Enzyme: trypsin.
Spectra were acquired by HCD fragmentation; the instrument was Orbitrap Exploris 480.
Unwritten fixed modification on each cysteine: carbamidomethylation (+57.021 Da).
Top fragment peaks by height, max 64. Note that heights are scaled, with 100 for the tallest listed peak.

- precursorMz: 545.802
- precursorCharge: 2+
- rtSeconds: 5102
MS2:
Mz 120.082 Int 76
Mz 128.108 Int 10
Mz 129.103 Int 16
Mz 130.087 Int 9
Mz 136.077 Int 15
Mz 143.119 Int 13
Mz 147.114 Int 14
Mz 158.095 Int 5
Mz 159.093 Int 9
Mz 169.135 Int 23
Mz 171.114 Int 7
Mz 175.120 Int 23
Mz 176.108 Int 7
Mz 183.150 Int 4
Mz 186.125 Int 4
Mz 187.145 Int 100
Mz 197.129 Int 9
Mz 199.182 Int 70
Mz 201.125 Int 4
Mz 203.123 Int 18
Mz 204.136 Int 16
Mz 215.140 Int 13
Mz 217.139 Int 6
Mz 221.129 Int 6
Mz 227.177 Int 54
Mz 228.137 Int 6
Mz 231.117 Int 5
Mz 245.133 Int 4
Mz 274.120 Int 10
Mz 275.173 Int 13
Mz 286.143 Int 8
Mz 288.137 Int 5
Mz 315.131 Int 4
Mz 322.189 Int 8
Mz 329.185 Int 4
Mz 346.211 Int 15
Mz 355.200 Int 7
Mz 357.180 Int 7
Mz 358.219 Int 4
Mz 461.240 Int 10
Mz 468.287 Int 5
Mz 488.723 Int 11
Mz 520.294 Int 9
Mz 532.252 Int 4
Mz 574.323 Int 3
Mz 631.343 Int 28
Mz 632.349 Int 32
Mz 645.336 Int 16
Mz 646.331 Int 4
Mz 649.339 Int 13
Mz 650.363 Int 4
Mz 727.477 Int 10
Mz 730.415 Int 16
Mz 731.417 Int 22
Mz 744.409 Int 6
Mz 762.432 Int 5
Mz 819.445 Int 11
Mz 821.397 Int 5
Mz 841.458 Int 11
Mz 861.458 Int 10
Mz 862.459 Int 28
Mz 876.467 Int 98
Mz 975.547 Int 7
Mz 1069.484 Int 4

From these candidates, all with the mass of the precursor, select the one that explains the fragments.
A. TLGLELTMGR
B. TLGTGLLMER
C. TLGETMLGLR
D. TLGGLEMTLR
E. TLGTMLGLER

Result: D, TLGGLEMTLR. Count the b and y ions that match: 4 for A, 4 for B, 4 for C, 7 for D and 4 for E.

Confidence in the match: high, 99%
Fragment ions: y(1) = 175.120; y(4) = 520.294; y(5) = 649.339; y(7) = 819.445; y(8) = 876.467; b(2) = 215.140; b(4) = 329.185; y(1)-NH3 = 158.095; y(6)-H2O = 744.409; b(2)-H2O = 197.129; a(2) = 187.145; internal LGG = 228.137; internal GGLE = 357.180